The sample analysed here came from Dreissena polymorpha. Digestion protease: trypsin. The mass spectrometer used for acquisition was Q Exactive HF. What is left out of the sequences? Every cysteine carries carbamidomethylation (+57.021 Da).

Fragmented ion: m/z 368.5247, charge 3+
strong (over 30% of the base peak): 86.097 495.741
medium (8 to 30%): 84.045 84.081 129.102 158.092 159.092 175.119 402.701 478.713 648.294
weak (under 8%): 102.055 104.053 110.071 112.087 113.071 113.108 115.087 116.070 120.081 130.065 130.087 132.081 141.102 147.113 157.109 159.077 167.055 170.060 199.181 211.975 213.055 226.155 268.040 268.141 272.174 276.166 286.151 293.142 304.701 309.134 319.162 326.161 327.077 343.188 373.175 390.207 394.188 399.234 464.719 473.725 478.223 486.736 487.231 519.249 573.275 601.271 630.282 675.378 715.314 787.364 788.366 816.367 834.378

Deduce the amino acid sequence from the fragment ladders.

From precursor m/z 368.5247 and charge 3+, the neutral mass comes to 1102.552 Da.

y series, C-terminal end first, starting from the mass of water plus a proton (19.018):
y1 175.119: +156.101 = R
y2 276.166: +101.047 = T
y3 390.207: +114.041 = N
y4 519.249: +129.042 = E
y5 648.294: +129.045 = E
MH+ exceeds the last y ion by 455.27, corresponding to an unassigned stretch

Sequence with mass gaps: [455.27]EENTR.

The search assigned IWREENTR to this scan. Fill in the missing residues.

Gap 455.27 -> IWR (455.264)
The whole peptide comes to 1102.552 Da, against 1102.552 measured.

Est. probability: 99%
Assigned peaks:
86.097 Imm-L/I
495.741 y7++
159.092 Imm-W
175.119 y1
648.294 y5
402.701 y6++
84.045 Imm-E-H2O
158.092 y1-NH3
112.087 Imm-R-NH3
487.231 y7-NH3++
390.207 y3
519.249 y4
276.166 y2
343.188 internal WR
787.364 y6-NH3
630.282 y5-H2O
601.271 internal WREE
272.174 a2
268.141 internal RE-H2O
486.736 y7-H2O++
102.055 Imm-E
394.188 y6-NH3++
286.151 internal RE
157.109 y1-H2O